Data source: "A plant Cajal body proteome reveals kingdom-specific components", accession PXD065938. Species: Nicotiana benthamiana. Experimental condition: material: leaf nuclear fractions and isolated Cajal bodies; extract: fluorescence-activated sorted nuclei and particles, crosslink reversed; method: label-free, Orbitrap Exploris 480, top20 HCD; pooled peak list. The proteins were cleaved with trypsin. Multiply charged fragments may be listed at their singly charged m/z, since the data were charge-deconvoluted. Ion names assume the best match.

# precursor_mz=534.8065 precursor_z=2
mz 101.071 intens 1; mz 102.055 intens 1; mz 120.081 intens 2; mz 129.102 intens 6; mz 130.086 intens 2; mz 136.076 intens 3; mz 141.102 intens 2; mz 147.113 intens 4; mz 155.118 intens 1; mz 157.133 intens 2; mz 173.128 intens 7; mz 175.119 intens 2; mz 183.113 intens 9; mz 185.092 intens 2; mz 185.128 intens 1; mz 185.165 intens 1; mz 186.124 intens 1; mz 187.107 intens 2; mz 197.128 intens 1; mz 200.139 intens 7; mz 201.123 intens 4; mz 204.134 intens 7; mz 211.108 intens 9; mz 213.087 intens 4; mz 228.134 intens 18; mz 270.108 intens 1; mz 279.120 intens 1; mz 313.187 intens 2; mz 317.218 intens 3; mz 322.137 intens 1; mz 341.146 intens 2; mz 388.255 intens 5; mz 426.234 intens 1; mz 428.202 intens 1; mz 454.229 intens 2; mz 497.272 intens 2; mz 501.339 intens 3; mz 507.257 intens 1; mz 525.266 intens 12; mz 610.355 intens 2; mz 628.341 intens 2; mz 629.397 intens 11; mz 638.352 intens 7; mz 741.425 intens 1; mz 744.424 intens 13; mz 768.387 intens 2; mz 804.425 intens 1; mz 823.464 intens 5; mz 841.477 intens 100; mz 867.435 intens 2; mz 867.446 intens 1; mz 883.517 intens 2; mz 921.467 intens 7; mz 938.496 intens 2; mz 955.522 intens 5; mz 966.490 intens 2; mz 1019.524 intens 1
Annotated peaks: y1-H2O (129.102) | y1-NH3 (130.086) | y1 (147.113) | AL-CO internal (157.133) | PD-CO internal (185.092) | AL internal (185.128) | y2-H2O (186.124) | y2-NH3 (187.107) | a2 (200.139) | y2 (204.134) | b2-NH3 (211.108) | PD internal (213.087) | b2 (228.134) | PDG internal (270.108) | GALA internal (313.187) | y3 (317.218) | PDGA internal (341.146) | y4 (388.255) | PDGAL internal (454.229) | y5 (501.339) | PDGALA internal (525.266) | y7 (629.397) | y8 (744.424) | y9-H2O (823.464) | y9 (841.477) | y10-NH3 (938.496) | y10 (955.522)
ID: INPDGALAIGK (very strong, 99%)
Modified residues: none
Calculated monoisotopic mass: 1067.5975 Da
Mass error: +0.9 ppm
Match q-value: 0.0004
Observed mass: 1067.598 Da
Order taken from the database: G5-A6